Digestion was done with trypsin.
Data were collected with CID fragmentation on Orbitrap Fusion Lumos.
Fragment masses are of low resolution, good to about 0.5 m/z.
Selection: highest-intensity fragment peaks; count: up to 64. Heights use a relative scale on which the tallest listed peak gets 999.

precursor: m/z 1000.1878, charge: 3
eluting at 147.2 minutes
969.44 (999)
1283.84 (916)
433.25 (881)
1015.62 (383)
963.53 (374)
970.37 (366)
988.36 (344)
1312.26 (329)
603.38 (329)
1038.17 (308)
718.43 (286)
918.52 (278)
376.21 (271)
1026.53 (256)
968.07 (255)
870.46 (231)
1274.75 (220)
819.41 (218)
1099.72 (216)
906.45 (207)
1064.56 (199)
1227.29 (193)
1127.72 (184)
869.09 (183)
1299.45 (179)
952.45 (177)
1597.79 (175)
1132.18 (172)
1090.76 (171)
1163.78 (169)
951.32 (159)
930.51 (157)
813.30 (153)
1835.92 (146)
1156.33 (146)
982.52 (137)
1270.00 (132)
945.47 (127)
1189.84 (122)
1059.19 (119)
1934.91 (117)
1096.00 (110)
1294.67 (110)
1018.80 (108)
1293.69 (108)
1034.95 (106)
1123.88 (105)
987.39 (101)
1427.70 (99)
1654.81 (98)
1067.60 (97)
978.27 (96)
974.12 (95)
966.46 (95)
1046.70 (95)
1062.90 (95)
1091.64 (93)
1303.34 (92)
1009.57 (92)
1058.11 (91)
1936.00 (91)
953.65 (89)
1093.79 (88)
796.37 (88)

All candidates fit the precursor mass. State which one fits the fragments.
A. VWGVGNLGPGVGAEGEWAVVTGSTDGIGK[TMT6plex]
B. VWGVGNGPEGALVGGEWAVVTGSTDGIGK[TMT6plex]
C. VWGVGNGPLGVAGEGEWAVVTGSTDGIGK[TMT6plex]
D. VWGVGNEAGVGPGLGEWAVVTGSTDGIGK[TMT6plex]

The answer is D. For the b and y ions, the match counts are 14 for A, 14 for B, 12 for C and 20 for D.

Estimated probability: 0.99
Annotated peaks:
- y1, 376.21
- y2, 433.25
- y4, 603.38
- y5, 718.43
- b8-NH3, 796.37
- b8, 813.30
- y6, 819.41
- b18++, 869.09
- b9, 870.46
- y7, 906.45
- b19++, 918.52
- y8-H2O, 945.47
- b10-NH3, 952.45
- y8, 963.53
- b20++, 968.07
- b10, 969.44
- b10 isotope, 970.37
- y18++, 987.39
- b21-H2O++ or b11-NH3, 1009.57
- y19++, 1015.62
- b21++, 1018.80
- b11, 1026.53
- b22-H2O++, 1038.17
- y9, 1064.56
- b23++, 1090.76
- y21++, 1093.79
- b24-H2O++, 1132.18
- b26++, 1227.29
- b27-H2O++, 1274.75
- b27++, 1283.84
- b14, 1293.69
- b14 isotope, 1294.67
- b28-H2O++, 1303.34
- b28++, 1312.26
- b19, 1835.92
- b20, 1934.91
- b20 isotope, 1936.00